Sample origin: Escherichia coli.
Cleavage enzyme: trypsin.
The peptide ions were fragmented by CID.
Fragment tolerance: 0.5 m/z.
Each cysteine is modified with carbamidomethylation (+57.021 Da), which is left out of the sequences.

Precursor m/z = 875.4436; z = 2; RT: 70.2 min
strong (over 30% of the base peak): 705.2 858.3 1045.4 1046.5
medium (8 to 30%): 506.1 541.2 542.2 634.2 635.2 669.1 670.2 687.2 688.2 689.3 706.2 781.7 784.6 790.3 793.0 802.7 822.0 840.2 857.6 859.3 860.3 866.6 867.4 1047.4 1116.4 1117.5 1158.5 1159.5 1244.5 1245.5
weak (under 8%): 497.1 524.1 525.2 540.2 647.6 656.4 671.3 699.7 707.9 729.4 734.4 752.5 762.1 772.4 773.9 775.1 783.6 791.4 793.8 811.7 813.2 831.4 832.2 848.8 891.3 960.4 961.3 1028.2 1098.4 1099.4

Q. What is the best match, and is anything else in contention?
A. STFQQLPGTGVKPDQF
How sure: 99%
Runners-up: n/a

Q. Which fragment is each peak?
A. 506.1 = y4, 634.2 = y5, 687.2 = b6-H2O, 688.2 = b6-NH3, 689.3 = b6-NH3 13C, 705.2 = b6, 706.2 = b6 13C, 707.9 = y13²⁺, 790.3 = y7, 793.0 = b15²⁺, 866.6 = precursor-H2O²⁺, 891.3 = y8, 960.4 = b9, 1045.4 = y10, 1046.5 = y10 13C, 1098.4 = b11-H2O, 1099.4 = b11-NH3, 1116.4 = b11, 1158.5 = y11, 1244.5 = b12

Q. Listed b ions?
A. b6, b9, b11, b12 and b15.

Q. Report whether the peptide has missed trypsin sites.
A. There are none.

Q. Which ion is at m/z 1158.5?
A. The signal at m/z 1158.5 is annotated y11: the last 11 residues (LPGTGVKPDQF), charge 1+.

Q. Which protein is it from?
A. 2-oxoglutarate dehydrogenase E1 component (sucA, P0AFG5), residues 43 to 58.